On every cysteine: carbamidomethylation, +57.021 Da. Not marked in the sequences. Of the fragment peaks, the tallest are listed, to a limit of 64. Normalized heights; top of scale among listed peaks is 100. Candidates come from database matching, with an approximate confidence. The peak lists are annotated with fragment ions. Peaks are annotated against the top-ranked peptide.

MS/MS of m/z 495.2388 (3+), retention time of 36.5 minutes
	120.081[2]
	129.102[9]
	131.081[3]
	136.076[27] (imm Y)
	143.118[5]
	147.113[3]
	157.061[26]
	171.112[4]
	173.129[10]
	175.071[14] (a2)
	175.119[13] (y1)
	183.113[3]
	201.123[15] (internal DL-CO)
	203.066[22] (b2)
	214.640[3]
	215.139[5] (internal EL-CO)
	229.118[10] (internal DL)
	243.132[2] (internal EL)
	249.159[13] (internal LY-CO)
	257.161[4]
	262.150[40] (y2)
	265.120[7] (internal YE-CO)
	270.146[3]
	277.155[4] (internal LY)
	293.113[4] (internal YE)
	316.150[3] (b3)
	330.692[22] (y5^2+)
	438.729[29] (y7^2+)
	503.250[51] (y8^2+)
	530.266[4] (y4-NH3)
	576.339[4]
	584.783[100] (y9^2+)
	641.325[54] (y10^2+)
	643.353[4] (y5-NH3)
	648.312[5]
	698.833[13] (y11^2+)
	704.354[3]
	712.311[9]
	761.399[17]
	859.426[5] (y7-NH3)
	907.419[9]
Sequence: SDLYESELRESR [0.99]
Calculated mass: 1482.6951 Da | Error: -0.3 ppm | Source protein: Citron Rho-interacting kinase (CIT, O14578) | Protein positions: 582-593 | Species: Homo sapiens | Residues whose order the peaks leave open: S6-E7, L8-E10

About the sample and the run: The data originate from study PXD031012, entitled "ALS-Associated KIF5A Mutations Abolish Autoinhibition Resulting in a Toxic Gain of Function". Sample: Homo sapiens. The study asks how ALS-linked KIF5A mutations causing exon 27 skipping alter the motor protein's function and interactions. V5-tagged wild-type KIF5A or the ALS mutant lacking exon 27 was expressed in a neuroblastoma cell line, immunoprecipitated, and its interacting proteins were identified by LC-MS/MS. Sample details: strain: SK-N-AS; material: cell lysate; treatment: anti-V5 immunoprecipitation; time: 24 h after transfection; extract: V5 immunoprecipitate eluate; method: nanoLC C18, positive mode, DDA, Q Exactive. Digested with trypsin.